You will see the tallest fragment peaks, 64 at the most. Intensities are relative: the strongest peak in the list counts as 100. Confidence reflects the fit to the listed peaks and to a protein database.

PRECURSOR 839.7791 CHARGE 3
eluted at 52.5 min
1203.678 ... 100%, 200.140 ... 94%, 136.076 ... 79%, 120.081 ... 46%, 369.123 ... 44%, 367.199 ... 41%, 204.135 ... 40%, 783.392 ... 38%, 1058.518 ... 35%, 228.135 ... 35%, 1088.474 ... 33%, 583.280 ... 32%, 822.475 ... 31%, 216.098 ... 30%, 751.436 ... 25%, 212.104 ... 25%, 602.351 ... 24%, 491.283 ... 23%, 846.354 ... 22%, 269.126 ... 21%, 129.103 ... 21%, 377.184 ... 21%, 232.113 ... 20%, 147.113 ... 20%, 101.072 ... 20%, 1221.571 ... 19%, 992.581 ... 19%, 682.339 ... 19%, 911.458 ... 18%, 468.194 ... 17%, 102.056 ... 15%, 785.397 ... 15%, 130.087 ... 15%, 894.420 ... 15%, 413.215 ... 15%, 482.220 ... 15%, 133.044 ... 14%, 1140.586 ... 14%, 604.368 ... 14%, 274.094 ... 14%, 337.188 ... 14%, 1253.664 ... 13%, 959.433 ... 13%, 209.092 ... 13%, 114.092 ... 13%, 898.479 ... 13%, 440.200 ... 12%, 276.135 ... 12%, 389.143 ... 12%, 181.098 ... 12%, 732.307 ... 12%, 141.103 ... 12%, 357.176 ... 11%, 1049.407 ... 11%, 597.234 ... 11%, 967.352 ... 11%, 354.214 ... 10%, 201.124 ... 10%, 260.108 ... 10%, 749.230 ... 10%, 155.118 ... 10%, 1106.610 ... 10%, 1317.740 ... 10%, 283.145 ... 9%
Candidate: [Carbamidomethyl]-GIETGSEDLEILPNGLAFISSGLK - very weak
Ions assigned: 1203.678 (y(12)); 200.140 (a(2)); 120.081 (imm. F); 228.135 (b(2)); 1088.474 (b(10)); 822.475 (y(8)); 751.436 (y(7)); 491.283 (y(5)); 846.354 (b(8)); 269.126 (int(PNG)); 129.103 (y(1)-18); 147.113 (y(1)); 992.581 (y(10)); 102.056 (imm. E); 130.087 (y(1)-17); 604.368 (y(6)); 959.433 (b(9)); 357.176 (b(3))

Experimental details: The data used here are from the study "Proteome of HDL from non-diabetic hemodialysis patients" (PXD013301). The sample was taken from Homo sapiens. The study characterises the protein composition of HDL particles isolated from plasma of non-diabetic hemodialysis patients and compares it with HDL from healthy potential kidney donors. Label-free quantification identifies HDL proteins that are more or less abundant in hemodialysis patients. The digesting enzyme was trypsin. The data come from Q Exactive.